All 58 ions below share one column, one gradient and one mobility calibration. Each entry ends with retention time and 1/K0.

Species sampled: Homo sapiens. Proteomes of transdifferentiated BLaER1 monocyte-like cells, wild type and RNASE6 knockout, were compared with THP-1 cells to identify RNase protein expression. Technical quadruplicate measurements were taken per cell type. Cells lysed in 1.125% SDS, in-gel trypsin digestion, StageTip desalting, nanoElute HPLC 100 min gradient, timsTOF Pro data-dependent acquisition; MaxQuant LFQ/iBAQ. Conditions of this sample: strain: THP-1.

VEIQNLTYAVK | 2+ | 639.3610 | 53.0 min | 0.970
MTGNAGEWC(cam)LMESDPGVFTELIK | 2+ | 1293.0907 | 89.2 min | 1.328
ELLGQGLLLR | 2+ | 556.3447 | 72.3 min | 0.890
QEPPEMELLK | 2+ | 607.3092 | 53.8 min | 0.909
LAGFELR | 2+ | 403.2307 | 36.4 min | 0.743
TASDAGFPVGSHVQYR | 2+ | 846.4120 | 33.2 min | 1.059
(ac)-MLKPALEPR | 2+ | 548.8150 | 48.3 min | 0.934
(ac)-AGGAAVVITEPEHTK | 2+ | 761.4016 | 27.8 min | 1.066
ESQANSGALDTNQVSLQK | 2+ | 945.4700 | 32.8 min | 1.112
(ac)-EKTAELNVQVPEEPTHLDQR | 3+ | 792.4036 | 36.4 min | 1.018
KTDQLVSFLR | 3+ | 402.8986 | 49.2 min | 0.705
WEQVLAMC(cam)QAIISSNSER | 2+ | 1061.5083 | 77.2 min | 1.185
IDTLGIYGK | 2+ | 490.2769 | 41.8 min | 0.839
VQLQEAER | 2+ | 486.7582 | 11.2 min | 0.828
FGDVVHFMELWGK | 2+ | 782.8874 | 85.0 min | 1.046
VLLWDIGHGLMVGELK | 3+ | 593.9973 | 86.7 min | 0.871
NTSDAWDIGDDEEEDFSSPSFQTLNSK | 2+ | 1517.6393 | 78.7 min | 1.374
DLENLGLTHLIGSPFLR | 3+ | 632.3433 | 87.4 min | 0.812
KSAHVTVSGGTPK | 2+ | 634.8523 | 4.2 min | 0.962
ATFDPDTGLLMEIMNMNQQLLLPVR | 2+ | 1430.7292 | 95.3 min | 1.430
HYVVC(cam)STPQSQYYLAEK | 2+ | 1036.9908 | 40.1 min | 1.109
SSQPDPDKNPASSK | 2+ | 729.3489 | 6.3 min | 0.958
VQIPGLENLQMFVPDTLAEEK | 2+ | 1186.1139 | 91.3 min | 1.287
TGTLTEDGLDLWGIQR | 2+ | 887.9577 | 79.6 min | 1.103
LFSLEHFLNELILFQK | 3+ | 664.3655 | 95.2 min | 0.876
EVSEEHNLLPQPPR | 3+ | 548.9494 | 37.6 min | 0.831
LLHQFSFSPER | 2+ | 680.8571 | 44.7 min | 0.950
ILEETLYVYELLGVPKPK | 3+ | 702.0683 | 87.3 min | 0.943
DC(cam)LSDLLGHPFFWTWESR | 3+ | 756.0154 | 93.5 min | 0.880
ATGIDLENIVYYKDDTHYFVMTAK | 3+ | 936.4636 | 79.4 min | 1.094
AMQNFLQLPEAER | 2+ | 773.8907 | 69.8 min | 1.012
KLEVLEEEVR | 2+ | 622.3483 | 34.2 min | 0.953
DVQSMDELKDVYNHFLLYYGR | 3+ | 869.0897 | 88.4 min | 1.004
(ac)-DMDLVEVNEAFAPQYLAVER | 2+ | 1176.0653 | 90.5 min | 1.272
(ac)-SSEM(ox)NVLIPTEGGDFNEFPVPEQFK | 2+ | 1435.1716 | 87.5 min | 1.388
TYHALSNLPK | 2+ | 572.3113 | 20.6 min | 0.902
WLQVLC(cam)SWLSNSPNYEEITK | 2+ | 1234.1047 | 89.8 min | 1.299
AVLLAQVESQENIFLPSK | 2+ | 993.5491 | 82.4 min | 1.199
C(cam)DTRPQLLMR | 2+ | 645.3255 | 26.3 min | 0.945
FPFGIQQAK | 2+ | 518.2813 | 51.2 min | 0.847
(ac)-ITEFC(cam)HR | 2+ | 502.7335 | 23.6 min | 0.828
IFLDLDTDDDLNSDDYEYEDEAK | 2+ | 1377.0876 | 80.1 min | 1.336
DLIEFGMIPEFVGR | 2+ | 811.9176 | 91.2 min | 1.054
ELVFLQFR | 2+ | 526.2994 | 77.7 min | 0.849
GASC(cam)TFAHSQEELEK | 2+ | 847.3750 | 19.7 min | 1.083
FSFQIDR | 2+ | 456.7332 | 50.1 min | 0.777
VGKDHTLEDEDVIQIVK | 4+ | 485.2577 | 49.6 min | 0.806
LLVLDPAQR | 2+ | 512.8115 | 48.0 min | 0.848
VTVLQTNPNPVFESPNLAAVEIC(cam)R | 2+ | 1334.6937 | 82.2 min | 1.394
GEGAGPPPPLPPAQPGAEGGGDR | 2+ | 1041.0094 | 37.9 min | 1.171
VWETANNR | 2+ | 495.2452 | 9.6 min | 0.829
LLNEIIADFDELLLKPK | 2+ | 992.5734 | 95.1 min | 1.303
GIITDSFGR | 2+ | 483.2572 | 42.6 min | 0.817
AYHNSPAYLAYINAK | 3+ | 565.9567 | 47.1 min | 0.871
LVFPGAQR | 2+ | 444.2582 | 33.9 min | 0.790
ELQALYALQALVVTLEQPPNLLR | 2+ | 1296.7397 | 95.4 min | 1.507
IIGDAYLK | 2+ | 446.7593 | 38.5 min | 0.786
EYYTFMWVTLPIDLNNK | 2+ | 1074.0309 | 93.7 min | 1.211